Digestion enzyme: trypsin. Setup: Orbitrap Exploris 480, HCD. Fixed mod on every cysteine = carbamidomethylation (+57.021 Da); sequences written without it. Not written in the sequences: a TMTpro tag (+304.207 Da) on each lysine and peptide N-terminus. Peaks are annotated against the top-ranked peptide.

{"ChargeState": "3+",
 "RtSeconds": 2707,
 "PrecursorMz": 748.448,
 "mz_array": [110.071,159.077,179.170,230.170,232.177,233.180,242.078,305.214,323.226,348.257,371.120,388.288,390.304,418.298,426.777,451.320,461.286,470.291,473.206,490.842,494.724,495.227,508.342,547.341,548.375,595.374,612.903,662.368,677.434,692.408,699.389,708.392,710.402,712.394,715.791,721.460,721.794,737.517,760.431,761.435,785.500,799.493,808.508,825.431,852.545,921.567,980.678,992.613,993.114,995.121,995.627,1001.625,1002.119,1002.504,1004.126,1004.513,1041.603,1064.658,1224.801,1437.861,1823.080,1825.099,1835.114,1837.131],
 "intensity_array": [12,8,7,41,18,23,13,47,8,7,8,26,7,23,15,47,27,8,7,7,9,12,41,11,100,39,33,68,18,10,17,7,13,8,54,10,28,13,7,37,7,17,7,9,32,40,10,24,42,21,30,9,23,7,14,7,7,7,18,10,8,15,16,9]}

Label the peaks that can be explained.
451.320 [y1 +K], 548.375 [y2 +P], 980.678 [y3 +K], 490.842 [y3^2+], 1224.801 [y5 +PF], 612.903 [y5^2+], 737.517 [b1 +K], 852.545 [b2 +D], 426.777 [b2^2+], 921.567 [b3-H3PO4], 461.286 [b3-H3PO4^2+], 799.493 [b6-H3PO4^2+], 715.791 [p-H3PO4^3+], 677.434 [internal PFK], 305.214 [whole tag]

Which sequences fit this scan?
KDS[Phospho]PFKPK (0.99)

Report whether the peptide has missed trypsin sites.
Missed after K1; count 1.

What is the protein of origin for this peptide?
Retinoblastoma-binding protein 5 (RBBP5, Q15291), residues 495 to 502.

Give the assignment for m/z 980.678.
m/z: 980.678 | Ion: y3 | Description: the last 3 residues (KPK), charge 1+

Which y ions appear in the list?
y1, y2, y3 and y5.